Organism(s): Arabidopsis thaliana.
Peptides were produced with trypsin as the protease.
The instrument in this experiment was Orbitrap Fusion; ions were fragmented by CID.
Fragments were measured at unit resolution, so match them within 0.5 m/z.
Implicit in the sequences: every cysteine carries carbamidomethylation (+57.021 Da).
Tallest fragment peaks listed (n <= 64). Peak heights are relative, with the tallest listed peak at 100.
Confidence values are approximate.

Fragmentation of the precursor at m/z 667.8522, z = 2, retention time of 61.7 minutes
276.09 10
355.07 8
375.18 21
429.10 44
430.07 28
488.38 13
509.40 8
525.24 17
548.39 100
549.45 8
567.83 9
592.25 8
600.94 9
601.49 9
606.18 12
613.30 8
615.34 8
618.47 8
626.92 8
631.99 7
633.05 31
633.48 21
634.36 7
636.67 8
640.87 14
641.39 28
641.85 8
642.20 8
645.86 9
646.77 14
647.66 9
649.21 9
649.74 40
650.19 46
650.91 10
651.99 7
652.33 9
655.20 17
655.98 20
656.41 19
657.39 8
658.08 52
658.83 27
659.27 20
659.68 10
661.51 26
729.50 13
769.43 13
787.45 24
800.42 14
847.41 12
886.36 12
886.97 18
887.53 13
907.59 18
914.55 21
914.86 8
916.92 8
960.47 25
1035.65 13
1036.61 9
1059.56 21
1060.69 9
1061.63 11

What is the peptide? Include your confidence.
(ac)-GSSFNAQILVEK [confident]

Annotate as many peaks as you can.
276.09 [y2], 375.18 [y3], 488.38 [y4], 601.49 [y5], 606.18 [b6], 618.47 [y11++], 729.50 [y6], 800.42 [y7], 847.41 [b8], 914.55 [y8], 960.47 [b9], 1059.56 [b10], 1060.69 [b10 iso1], 1061.63 [y9]

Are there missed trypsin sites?
None.